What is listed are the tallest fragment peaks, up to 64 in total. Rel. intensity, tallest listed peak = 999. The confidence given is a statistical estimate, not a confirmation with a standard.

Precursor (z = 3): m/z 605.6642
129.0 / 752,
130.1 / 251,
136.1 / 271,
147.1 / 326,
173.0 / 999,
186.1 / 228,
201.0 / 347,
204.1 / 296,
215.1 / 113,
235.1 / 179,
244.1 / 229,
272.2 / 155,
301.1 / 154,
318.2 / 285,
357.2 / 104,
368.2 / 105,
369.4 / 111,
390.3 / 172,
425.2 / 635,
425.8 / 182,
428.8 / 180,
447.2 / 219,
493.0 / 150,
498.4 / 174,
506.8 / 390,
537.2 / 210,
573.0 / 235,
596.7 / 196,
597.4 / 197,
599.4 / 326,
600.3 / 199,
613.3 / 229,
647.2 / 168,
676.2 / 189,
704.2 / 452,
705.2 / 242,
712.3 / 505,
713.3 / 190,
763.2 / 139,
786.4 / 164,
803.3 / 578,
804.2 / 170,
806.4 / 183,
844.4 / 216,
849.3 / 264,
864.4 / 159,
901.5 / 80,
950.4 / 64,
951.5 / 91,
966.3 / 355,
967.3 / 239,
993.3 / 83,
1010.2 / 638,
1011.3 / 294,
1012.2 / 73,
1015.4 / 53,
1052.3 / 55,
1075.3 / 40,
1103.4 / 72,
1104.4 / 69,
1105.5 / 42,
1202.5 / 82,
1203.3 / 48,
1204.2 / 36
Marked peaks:
mz,ion
147.1,y1
204.1,y2
318.2,y3
447.2,y4
647.2,y6
704.2,y7
803.3,y8
966.3,y9
1103.4,y10
1202.5,y11
844.4,y16^2
186.1,b2
613.3,b6
712.3,b7
849.3,b8
425.2,b8^2
506.8,b9^2
129.0,y1-H2O
301.1,y3-NH3
806.4,b15^2 or y15-H2O^2
136.1,imm. Y
705.2,y7 iso1
713.3,b7 iso1
804.2,y8 iso1
967.3,y9 iso1
1203.3,y11 iso1
ID: KGQTVVVHYVGSLENGK
How sure: 0.99
PTMs: none; Elemental formula: C80H131N23O25; Precursor error: +1.2 ppm; Intensity explained: 52%; Bond coverage: 12 of 16; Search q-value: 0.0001; Observed mass: 1813.971 Da; Residues the ladder does not order: Q3-V6, S12-L13

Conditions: Derived from Xenopus laevis. Recorded for this sample: material: egg extract; extract: biotinylated H3.3 N-terminal tail peptide pull-down, streptavidin beads. The peptides result from digestion with trypsin. Spectra from Orbitrap Fusion, fragmentation method HCD. Low-resolution MS/MS; allow 0.5 m/z on fragment masses.